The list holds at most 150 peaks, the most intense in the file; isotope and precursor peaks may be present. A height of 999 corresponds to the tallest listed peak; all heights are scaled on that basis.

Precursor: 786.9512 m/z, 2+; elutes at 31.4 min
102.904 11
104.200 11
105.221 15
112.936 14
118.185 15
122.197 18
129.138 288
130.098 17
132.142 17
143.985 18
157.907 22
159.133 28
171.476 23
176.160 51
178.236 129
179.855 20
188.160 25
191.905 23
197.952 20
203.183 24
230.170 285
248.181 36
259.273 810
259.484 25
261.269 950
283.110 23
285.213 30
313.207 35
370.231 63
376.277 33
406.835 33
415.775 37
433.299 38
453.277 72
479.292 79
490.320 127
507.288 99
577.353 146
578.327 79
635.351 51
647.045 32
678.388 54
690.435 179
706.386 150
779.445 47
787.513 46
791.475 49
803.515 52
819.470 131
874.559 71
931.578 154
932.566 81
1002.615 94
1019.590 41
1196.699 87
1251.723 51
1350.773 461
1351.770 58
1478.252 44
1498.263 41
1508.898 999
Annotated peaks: y1 +K(tmt) at 376.28 | y2 +G at 433.30 | y3 +G at 490.32 | y4 +S at 577.35 | y5 +I at 690.44 | y6 +I at 803.52 | y7 +A at 874.56 | y8 +G at 931.58 | y9 +A at 1002.62 | y11 +GH at 1196.70 | b2-CH4SO at 370.23 | b3-CH4SO at 507.29 | b4-CH4SO at 578.33 | b5-CH4SO at 635.35 | b6-CH4SO at 706.39 | b7-CH4SO at 819.47 | b9-CH4SO at 1019.59 | tag ion at 230.17 | reporter at 129.14
Peptide: (tmt)-M(ox)GHAGAIISGGK(tmt)
Estimated probability: 99%
Alternative assignments: n/a
Modified residues: a TMT 6/10/11-plex tag on the N-terminus, oxidation on M1 and a TMT 6/10/11-plex tag on K12; Intensity explained: 32%; Bonds covered: 10 of 11; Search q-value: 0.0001; From protein: Succinate--CoA ligase [ADP-forming] subunit alpha (sucD, P80865); Residues: 245-256; Species: Bacillus subtilis; Precursor neutral mass: 1571.888 Da; Order not shown by the fragments: G2-H3

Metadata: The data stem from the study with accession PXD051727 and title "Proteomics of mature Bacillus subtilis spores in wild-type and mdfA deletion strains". Source species: Bacillus subtilis PY79. The sample: strain: PY79; material: mature spores; extract: high pH reversed-phase peptide fraction; fraction: 6. Digestion: trypsin. The spectra were recorded on Orbitrap Fusion.